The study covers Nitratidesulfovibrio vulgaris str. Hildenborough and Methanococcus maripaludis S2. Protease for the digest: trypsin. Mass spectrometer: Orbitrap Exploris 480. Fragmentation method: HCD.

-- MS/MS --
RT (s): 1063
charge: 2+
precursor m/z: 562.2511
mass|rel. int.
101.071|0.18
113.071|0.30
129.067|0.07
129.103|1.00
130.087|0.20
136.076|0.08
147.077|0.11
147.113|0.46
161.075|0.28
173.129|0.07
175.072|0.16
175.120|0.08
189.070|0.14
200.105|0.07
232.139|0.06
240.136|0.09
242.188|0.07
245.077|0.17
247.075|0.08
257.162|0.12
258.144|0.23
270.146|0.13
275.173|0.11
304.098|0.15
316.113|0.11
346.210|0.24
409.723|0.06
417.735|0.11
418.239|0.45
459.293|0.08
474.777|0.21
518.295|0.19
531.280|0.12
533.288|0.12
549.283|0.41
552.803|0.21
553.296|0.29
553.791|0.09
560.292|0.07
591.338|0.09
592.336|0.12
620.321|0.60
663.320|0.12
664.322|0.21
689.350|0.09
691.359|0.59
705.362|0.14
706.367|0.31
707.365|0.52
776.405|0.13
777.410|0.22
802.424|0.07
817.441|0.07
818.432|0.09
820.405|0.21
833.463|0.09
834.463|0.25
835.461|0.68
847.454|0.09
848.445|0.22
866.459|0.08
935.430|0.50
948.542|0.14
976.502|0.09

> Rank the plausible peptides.
GMDEAAMSVGR
Estimated probability: 99%
Not ruled out: none close

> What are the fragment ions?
{"175.120": "y1", "232.139": "y2", "418.239": "y4", "549.283": "y5", "620.321": "y6", "691.359": "y7", "820.405": "y8", "935.430": "y9", "189.070": "b2", "304.098": "b3", "161.075": "a2", "316.113": "internal-DEA"}
Probable co-eluting peptide: SSIKDMIAQK/2 at m/z 560.81, with y1 147.113, b2 175.072, y2 275.173, y3 346.210, y4 459.293, b5 531.280, y6 705.362, y7 833.463